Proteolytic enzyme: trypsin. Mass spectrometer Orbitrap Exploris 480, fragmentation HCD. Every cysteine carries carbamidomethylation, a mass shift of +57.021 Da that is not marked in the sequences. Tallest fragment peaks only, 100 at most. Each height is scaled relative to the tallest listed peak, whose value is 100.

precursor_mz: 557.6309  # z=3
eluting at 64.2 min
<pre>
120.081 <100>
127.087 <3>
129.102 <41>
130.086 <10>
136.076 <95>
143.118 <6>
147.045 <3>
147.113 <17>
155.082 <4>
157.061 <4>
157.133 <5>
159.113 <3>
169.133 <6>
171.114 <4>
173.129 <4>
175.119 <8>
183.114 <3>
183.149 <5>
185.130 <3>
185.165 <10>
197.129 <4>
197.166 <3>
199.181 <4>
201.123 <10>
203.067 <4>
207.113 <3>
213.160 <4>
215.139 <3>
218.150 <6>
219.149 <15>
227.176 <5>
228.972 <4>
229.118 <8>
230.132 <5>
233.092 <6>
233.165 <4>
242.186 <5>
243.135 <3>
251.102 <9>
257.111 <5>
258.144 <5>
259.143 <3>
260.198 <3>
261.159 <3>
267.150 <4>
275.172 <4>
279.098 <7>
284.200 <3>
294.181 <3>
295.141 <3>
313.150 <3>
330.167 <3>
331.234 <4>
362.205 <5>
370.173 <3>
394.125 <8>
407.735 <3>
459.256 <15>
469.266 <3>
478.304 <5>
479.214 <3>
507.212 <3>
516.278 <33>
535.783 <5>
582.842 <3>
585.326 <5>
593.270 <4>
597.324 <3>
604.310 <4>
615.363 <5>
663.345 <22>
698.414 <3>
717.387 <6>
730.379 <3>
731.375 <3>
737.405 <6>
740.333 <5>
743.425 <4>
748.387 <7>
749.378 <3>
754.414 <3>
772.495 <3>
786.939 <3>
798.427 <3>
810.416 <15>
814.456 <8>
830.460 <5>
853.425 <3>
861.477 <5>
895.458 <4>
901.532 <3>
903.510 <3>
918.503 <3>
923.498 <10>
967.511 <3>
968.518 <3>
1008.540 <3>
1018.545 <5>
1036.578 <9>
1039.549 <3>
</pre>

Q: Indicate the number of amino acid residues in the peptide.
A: 14 residues long.

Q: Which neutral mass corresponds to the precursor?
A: Applying (m/z − 1.00728) × 3 yields 1669.871 Da.

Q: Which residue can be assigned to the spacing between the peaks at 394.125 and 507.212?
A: The observed gap, 113.087, agrees with the residue mass of leucine or isoleucine (L/I), 113.084.

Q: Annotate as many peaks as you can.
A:
120.08,immonium F
127.09,internal GP-CO
129.10,y1-H2O
130.09,y1-NH3
136.08,immonium Y
147.11,y1
155.08,internal GP
199.18,internal LL-CO
201.12,internal DL-CO
227.18,internal LL
229.12,internal DL
230.13,y4^2
233.17,internal LF-CO
242.19,internal LK
251.10,a2
258.14,y2-NH3
261.16,internal LF
275.17,y2
279.10,b2
295.14,internal PSQ-H2O
313.15,internal PSQ
362.21,y3
370.17,internal GPSQ
394.13,b3
459.26,y4
479.21,a4
507.21,b4
516.28,y5
582.84,y10^2
663.35,y6
730.38,b6-H2O
748.39,b6
754.41,y13^2
810.42,y7
861.48,b7
923.50,y8
1008.54,b8
1036.58,y9

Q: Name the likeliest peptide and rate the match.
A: YDDLKLLFFGPSQK
Conf.: very high
Lower-ranked matches: none

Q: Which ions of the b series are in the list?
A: b2, b3, b4, b6, b7 and b8.

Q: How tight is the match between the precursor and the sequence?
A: The mass error is -0.4 ppm, as the calculated m/z is 557.6311.

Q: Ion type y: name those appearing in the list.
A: y1, y2, y3, y4, y5, y6, y7, y8, y9, y10 and y13.